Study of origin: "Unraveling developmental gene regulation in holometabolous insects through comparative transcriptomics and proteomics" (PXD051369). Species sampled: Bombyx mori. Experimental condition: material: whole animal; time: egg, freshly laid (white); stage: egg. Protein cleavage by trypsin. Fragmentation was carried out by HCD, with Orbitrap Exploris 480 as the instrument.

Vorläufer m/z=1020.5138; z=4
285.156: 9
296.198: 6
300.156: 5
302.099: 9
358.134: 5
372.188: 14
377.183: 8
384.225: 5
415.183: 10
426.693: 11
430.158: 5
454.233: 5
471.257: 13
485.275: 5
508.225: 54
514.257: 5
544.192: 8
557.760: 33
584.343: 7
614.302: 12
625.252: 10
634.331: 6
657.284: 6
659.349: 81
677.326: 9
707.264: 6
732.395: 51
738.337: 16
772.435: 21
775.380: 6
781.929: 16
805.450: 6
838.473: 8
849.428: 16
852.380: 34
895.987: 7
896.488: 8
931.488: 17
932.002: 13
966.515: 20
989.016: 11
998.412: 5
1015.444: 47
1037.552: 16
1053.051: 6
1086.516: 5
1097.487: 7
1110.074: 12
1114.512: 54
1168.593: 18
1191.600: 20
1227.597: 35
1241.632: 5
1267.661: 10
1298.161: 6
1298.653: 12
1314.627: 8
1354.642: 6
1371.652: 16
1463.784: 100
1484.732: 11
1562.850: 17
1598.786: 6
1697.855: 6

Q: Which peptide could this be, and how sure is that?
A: HVC[Carbamidomethyl]NNLNYVISGINVYNQDADIVPVVMAH[Carbamidomethyl]LPAGTSAR
Confidence: strong, 90%

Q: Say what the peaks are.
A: {"659.349": "y7", "772.435": "y8", "966.515": "y9", "1037.552": "y10", "1168.593": "y11", "1267.661": "y12", "634.331": "y12^2", "1463.784": "y14", "732.395": "y14^2", "1562.850": "y15", "781.929": "y15^2", "838.473": "y16^2", "895.987": "y17^2", "989.016": "y19^2", "1053.051": "y20^2", "1110.074": "y21^2", "1191.600": "y22^2", "1298.161": "y24^2", "625.252": "b5", "738.337": "b6", "852.380": "b7", "426.693": "b7^2", "1015.444": "b8", "508.225": "b8^2", "1114.512": "b9", "557.760": "b9^2", "1227.597": "b10", "614.302": "b10^2", "1314.627": "b11", "1371.652": "b12", "1484.732": "b13", "1598.786": "b14", "1697.855": "b15", "849.428": "b15^2", "998.412": "b8-17", "1097.487": "b9-17", "677.326": "b12-18^2", "1086.516": "a9", "285.156": "int. GIN", "296.198": "int. VPV", "300.156": "int. ADI", "302.099": "int. DAD", "358.134": "int. NQD", "372.188": "int. SGIN", "377.183": "int. NYV", "384.225": "int. GINV", "415.183": "int. DADI", "430.158": "int. QDAD", "896.488": "y17^2 M+1", "1298.653": "y24^2 M+1"}